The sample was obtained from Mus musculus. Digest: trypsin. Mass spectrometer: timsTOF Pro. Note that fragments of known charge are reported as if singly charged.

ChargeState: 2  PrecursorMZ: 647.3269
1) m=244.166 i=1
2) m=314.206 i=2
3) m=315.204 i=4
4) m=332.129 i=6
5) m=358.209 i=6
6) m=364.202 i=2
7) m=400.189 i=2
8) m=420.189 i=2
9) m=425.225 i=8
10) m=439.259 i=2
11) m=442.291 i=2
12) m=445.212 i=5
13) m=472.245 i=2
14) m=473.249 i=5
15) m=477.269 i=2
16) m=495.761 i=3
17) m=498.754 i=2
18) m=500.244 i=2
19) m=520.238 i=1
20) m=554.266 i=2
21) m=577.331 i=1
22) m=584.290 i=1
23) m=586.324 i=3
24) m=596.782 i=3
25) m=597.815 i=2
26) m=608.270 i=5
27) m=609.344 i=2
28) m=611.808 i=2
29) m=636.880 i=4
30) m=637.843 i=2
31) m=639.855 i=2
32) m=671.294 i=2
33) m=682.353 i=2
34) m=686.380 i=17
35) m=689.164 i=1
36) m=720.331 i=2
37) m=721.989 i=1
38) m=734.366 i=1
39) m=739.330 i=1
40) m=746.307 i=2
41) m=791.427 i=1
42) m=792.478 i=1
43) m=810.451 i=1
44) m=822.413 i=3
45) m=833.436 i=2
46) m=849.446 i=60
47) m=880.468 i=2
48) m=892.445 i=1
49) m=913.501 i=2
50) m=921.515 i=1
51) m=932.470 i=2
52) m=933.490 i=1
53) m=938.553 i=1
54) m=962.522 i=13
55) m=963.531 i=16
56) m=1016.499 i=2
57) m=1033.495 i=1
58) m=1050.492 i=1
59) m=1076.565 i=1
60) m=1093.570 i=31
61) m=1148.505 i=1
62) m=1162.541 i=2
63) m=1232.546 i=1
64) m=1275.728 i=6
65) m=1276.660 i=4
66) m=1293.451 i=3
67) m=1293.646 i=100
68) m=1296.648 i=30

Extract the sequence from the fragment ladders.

The 2+ precursor ion, m/z 647.3269, has neutral mass 1292.639 Da.

y ladder as read from the C-terminus, with water plus a proton (19.018) as the base:
y2 244.166: +225.148 = tentatively K + P, order unknown
y3 358.209: +114.043 = N
y4 472.245: +114.036 = N
y 686.380: +214.135 = tentatively L/I + T, order unknown
y 849.446: +163.066 = Y
y 962.522: +113.076 = L/I
y 1093.570: +131.048 = M
The whole peptide (MH+) lies 200.08 above the last y ion, matching tentatively A + E, order unknown

b series, reading in from the N-terminus, initial value a proton (1.007):
b 332.129: +331.122 = a gap, left open
b 445.212: +113.083 = L/I
b 608.270: +163.058 = Y
b 822.413: +214.143 = tentatively L/I + T, order unknown
b 1050.492: +228.079 = tentatively M + P, or N + N, order unknown
MH+ less water exceeds the last b ion by 225.14, corresponding to tentatively K + P, order unknown

So far the sequence reads (200.08 Da)MLY(214.143 Da)NN(225.148 Da), with masses in place of the unread parts. Leu and Ile weigh the same, so both are written L.

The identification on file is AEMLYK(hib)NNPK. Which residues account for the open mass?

200.08 Da is AE, whose residues add up to 200.080.
214.143 Da is K(hib), whose residues add up to 214.132.
225.148 Da is PK, whose residues add up to 225.148.
The peptide's calculated mass is 1292.643 Da.

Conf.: fairly confident, 90%
Peak labels: {"244.17": "y2", "332.13": "b3", "358.21": "y3", "425.23": "y6^2", "445.21": "b4", "472.25": "y4", "473.25": "y7-NH3^2", "608.27": "b5", "611.81": "y9^2", "686.38": "y5", "822.41": "b6", "849.45": "y6", "962.52": "y7", "1050.49": "b8", "1076.57": "y8-NH3", "1093.57": "y8", "1293.65": "p"}